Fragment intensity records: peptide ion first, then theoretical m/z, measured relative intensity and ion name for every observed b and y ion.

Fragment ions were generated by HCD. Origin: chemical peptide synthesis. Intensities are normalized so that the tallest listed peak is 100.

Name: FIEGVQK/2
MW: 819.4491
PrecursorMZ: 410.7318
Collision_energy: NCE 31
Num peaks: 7
147.113 32 y1
261.160 13 b2
275.171 13 y2
374.240 7 y3
431.261 20 y4
560.304 100 y5
673.388 25 y6

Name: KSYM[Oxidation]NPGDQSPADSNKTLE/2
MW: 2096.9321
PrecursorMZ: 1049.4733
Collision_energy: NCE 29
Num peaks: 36
216.134 6 b2
261.145 6 y2
362.192 5 y3
379.198 8 b3
490.287 32 y4
526.233 19 b4
531.259 2 y10 2+
562.737 2 b10 2+
604.330 17 y5
640.276 51 b5
691.362 49 y6
704.296 5 b13 2+
729.839 9 y14 2+
737.329 5 b6
747.812 3 b14 2+
794.350 11 b7
804.833 4 b15 2+
806.389 18 y7
860.378 18 y16 2+
868.881 14 b16 2+
877.426 5 y8
909.377 71 b8
919.405 100 b17 2+
941.910 5 y17 2+
974.479 71 y9
975.947 78 b18 2+
985.426 9 y18 2+
1037.436 26 b9
1061.511 26 y10
1124.468 58 b10
1189.570 19 y11
1292.558 10 b12
1304.596 3 y12
1361.618 4 y13
1407.584 15 b13
1458.671 16 y14

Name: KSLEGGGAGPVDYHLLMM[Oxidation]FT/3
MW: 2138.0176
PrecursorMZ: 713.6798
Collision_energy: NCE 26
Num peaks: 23
120.066 19 y1
216.134 1 b2
267.134 31 y2
414.169 6 y3
427.722 2 b10 2+
458.261 2 b4
477.256 1 b11 2+
534.770 1 b12 2+
545.210 3 y4
572.304 1 b6
629.325 1 b7
684.831 16 b14 2+
700.362 4 b8
741.373 27 b15 2+
757.384 11 b9
797.915 61 b16 2+
854.437 3 b10
863.435 71 b17 2+
936.953 100 b18 2+
953.505 2 b11
1010.487 19 b19 2+
1068.532 5 b12
1231.595 2 b13

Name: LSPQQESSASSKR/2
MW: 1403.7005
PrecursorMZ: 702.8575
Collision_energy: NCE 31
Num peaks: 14
175.119 3 y1
201.123 1 b2
426.235 1 b4
477.278 2 y4
490.244 1 y9 2+
554.273 2 y10 2+
602.799 100 y11 2+
635.347 2 y6
646.315 11 y12 2+
722.379 7 y7
851.422 9 y8
979.480 12 y9
1107.539 2 y10
1204.592 4 y11

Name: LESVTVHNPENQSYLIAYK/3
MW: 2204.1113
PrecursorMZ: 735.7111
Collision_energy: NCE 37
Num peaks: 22
147.113 46 y1
243.134 100 b2
310.176 66 y2
330.166 18 b3
381.213 59 y3
494.297 33 y4
530.282 2 b5
553.777 6 b10 2+
607.381 18 y5
663.340 2 y11 2+
718.344 2 b13 2+
766.409 3 b7
770.445 13 y6
788.891 5 y13 2+
857.477 17 y7
880.452 8 b8
985.535 4 y8
1099.578 9 y9
1106.548 5 b10
1228.621 3 y10
1325.674 22 y11
1439.717 6 y12

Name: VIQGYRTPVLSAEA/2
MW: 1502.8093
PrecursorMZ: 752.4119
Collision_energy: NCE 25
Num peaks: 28
213.160 36 b2
219.098 46 y2
290.135 24 y3
341.218 31 b3
377.167 31 y4
398.240 6 b4
458.256 12 b8 2+
490.251 23 y5
507.790 23 b9 2+
561.303 4 b5
564.332 30 b10 2+
607.848 45 b11 2+
643.367 21 b12 2+
646.336 14 y12 2+
686.372 16 y7
702.878 3 y13 2+
707.888 31 b13 2+
717.404 16 b6
818.452 29 b7
915.505 17 b8
943.521 8 y9
1014.573 71 b9
1106.584 7 y10
1127.657 100 b10
1163.605 34 y11
1214.689 41 b11
1285.726 57 b12
1291.664 23 y12

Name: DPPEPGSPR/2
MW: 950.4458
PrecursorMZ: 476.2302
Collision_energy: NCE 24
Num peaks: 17
175.119 1 y1
213.087 34 b2
257.143 3 y5 2+
272.172 2 y2
310.140 7 b3
359.204 1 y3
370.190 32 y7 2+
416.225 1 y4
418.717 31 y8 2+
439.182 23 b4
513.278 68 y5
536.235 1 b5
593.257 1 b6
642.321 9 y6
680.289 1 b7
739.373 100 y7
836.426 1 y8

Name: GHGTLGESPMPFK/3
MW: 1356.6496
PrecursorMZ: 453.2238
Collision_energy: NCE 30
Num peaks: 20
147.113 27 y1
195.088 14 b2
252.109 7 b3
294.181 17 y2
310.167 31 y5 2+
326.656 1 b7 2+
353.157 13 b4
353.683 5 y6 2+
370.172 1 b8 2+
391.234 100 y3
466.241 16 b5
522.274 23 y4
523.262 30 b6
606.279 1 b12 2+
619.327 45 y5
652.305 30 b7
706.359 16 y6
739.337 8 b8
835.402 1 y7
892.423 3 y8

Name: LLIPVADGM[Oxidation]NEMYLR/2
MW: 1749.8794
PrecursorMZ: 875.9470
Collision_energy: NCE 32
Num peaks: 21
175.119 14 y1
227.175 100 b2
288.203 6 y2
340.259 5 b3
437.312 2 b4
451.266 7 y3
572.742 2 y9 2+
582.307 10 y4
608.260 8 y10 2+
657.794 3 y11 2+
706.321 90 y12 2+
711.349 4 y5
762.863 9 y13 2+
825.392 8 y6
972.428 3 y7
1029.449 24 y8
1144.476 26 y9
1215.513 50 y10
1314.582 10 y11
1411.634 56 y12
1524.719 1 y13

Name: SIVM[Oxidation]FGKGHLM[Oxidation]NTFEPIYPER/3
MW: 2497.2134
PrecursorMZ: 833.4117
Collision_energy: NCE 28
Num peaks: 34
175.119 12 y1
201.123 48 b2
300.192 20 b3
387.711 13 y6 2+
401.214 27 y3
447.227 10 b4
487.250 2 b9 2+
543.792 4 b10 2+
564.278 17 y4
576.290 2 y9 2+
594.296 2 b5
617.310 6 b11 2+
674.331 5 b12 2+
677.362 4 y5
724.855 6 b13 2+
763.371 3 y12 2+
774.414 100 y6
798.389 6 b14 2+
831.901 5 y13 2+
860.412 4 y14 2+
862.910 8 b15 2+
903.457 32 y7
911.437 5 b16 2+
924.459 3 y15 2+
952.970 17 y16 2+
973.492 7 b9
1026.504 23 y17 2+
1050.526 35 y8
1086.576 6 b10
1100.022 14 y18 2+
1149.556 17 y19 2+
1151.573 11 y9
1265.616 14 y10
1412.651 5 y11

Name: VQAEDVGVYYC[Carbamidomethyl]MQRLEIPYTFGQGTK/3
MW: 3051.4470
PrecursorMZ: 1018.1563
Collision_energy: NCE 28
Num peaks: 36
147.113 1 y1
228.134 72 b2
248.160 2 y2
299.171 23 b3
305.182 6 y3
428.214 7 b4
433.241 3 y4
490.262 12 y5
499.751 3 y9 2+
543.241 17 b5
556.293 1 y10 2+
637.330 7 y6
642.309 8 b6
699.331 6 b7
738.378 9 y7
755.407 3 y13 2+
798.399 5 b8
819.436 3 y14 2+
884.956 4 y15 2+
901.441 2 y8
961.463 2 b9
964.971 10 y16 2+
971.445 2 b16 2+
998.494 59 y9
1046.503 23 y17 2+
1111.578 8 y10
1128.035 58 y18 2+
1177.569 15 y19 2+
1206.080 100 y20 2+
1240.621 4 y11
1255.614 29 y21 2+
1313.127 34 y22 2+
1353.705 3 y12
1377.649 26 y23 2+
1413.167 92 y24 2+
1477.197 1 y25 2+

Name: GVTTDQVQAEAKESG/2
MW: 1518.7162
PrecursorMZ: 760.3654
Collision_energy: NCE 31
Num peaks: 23
157.097 66 b2
163.071 23 y2
258.145 60 b3
292.114 12 y3
359.193 8 b4
420.209 98 y4
474.219 15 b5
491.246 100 y5
602.278 37 b6
620.289 62 y6
682.320 12 y13 2+
691.326 83 y7
701.346 38 b7
819.384 99 y8
829.405 13 b8
900.442 12 b9
918.453 66 y9
1029.485 34 b10
1046.511 34 y10
1100.522 23 b11
1161.538 52 y11
1262.586 50 y12
1363.634 33 y13

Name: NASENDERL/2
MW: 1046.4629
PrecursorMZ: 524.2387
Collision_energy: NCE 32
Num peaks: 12
132.102 1 y1
186.087 28 b2
273.119 4 b3
288.203 7 y2
417.246 35 y3
431.699 1 y7 2+
467.217 1 y8 2+
532.273 10 y4
646.315 31 y5
775.358 32 y6
862.390 100 y7
933.427 8 y8

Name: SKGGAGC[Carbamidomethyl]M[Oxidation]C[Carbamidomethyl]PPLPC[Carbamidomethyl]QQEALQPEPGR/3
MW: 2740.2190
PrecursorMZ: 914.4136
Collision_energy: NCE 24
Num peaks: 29
175.119 2 y1
216.134 4 b2
329.193 36 y3
401.214 4 b5
458.236 5 y4
511.696 7 b10 2+
555.289 100 y5
560.223 8 b11 2+
616.765 13 b12 2+
618.266 4 b7
683.347 26 y6
745.306 3 b14 2+
755.359 80 y13 2+
765.302 3 b8
796.431 14 y7
809.336 4 b15 2+
867.468 20 y8
873.365 6 b16 2+
925.332 20 b9
937.886 4 b17 2+
973.405 6 b18 2+
996.511 23 y9
1029.947 4 b19 2+
1093.976 8 b20 2+
1124.569 12 y10
1232.522 58 b12
1252.628 7 y11
1412.659 3 y12
1509.711 29 y13